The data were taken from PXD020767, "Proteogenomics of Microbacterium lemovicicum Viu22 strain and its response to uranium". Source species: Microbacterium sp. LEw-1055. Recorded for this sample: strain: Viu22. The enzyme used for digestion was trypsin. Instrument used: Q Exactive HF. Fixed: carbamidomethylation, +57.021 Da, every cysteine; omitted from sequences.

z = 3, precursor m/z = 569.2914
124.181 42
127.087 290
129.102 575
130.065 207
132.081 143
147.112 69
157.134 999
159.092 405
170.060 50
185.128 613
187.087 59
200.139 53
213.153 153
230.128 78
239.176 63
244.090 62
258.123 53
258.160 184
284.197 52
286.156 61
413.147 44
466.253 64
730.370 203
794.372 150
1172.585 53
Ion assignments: 129.102 = y1-18 | 147.112 = y1 | 157.134 = a2 | 159.092 = imm. W | 185.128 = b2 | 200.139 = y2-18 | 230.128 = internal WA-28 | 258.123 = internal WA | 258.160 = internal VW-28 | 284.197 = b3 | 286.156 = internal VW | 730.370 = y8-64 | 794.372 = y8 | 1172.585 = y13-64
Top hit: ALVWAGDAKGDVTM(+15.99)GAK [0.90]
Modified residues: oxidation on M14 | Elemental formula: C74H120N20O24S | Calculated monoisotopic mass: 1704.8505 Da | Precursor mass error: +1.1 ppm | Cleavages seen: 4 of 16 | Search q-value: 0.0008 | Precursor neutral mass: 1704.852 Da